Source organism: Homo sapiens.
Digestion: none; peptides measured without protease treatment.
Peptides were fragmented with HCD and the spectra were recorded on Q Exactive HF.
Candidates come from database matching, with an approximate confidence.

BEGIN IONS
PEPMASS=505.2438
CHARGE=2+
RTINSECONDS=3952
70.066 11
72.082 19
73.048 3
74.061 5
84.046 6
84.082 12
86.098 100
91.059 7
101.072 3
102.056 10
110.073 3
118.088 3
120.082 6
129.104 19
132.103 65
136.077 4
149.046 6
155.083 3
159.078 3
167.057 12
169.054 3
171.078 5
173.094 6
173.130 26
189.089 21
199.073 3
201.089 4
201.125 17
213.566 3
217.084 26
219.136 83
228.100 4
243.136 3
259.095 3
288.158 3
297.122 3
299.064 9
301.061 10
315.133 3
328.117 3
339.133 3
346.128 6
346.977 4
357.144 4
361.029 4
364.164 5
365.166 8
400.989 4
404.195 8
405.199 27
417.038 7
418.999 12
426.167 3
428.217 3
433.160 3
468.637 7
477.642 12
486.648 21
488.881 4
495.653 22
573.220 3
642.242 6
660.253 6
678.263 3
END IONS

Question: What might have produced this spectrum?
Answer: SEESGTSISL, 99%

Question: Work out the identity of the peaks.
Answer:
ion	m/z
y1 +L	132.103
y2 +S	219.136
b2 +SE	217.084
b3 +E	346.128
b4 +S	433.160
b7 +GTS	678.263
y2-H2O	201.125
b2-H2O	199.073
b3-H2O	328.117
b6-H2O	573.220
b7-H2O	660.253
a2	189.089
internal-GT	159.078
internal-EE	259.095
internal-SIS	288.158
immonium T	74.061
immonium E-H2O	84.046
immonium L/I	86.098
immonium E	102.056

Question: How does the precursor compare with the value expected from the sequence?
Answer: Against the calculated m/z of 505.2378, the error is +11.8 ppm.

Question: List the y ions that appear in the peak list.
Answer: y1 and y2.

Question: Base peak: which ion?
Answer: The signal at m/z 86.098 corresponds to immonium L/I, namely the immonium ion of leucine or isoleucine.